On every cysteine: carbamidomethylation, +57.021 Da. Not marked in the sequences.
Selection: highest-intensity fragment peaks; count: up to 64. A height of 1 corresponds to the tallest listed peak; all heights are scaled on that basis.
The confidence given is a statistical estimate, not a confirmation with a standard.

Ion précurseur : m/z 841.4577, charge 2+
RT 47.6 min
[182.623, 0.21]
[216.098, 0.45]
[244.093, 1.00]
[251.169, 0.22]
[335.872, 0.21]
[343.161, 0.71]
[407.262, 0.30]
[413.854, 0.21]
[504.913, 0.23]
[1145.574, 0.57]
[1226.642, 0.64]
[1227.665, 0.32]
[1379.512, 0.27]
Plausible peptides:
1. NEVISFMLNNIFLK (highly likely)
Modified residues: none | Elemental formula: C78H124N18O21S | Intensity explained: 58% | Bond coverage: 4 of 13 | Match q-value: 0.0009 | Precursor neutral mass: 1680.901 Da | Order not fixed by the main ion series: N1-E2, S5-I11, F12-K14
Ion assignments:
[182.623, 0.21] ?
[216.098, 0.45] a2
[244.093, 1.00] b2
[251.169, 0.22] ?
[335.872, 0.21] ?
[343.161, 0.71] b3
[407.262, 0.30] y3
[413.854, 0.21] ?
[504.913, 0.23] ?
[1145.574, 0.57] ?
[1226.642, 0.64] y10
[1227.665, 0.32] ?
[1379.512, 0.27] ?

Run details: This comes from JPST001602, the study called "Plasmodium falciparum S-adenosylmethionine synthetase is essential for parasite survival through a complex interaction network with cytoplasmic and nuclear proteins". Sample conditions: organism: Plasmodium falciparum; strain: NF54; extract: streptavidin pull-down of biotinylated proteins; method: nanoLC-MS/MS Orbitrap Exploris 480 DDA positive mode. Digested with trypsin. Ions fragmented via HCD.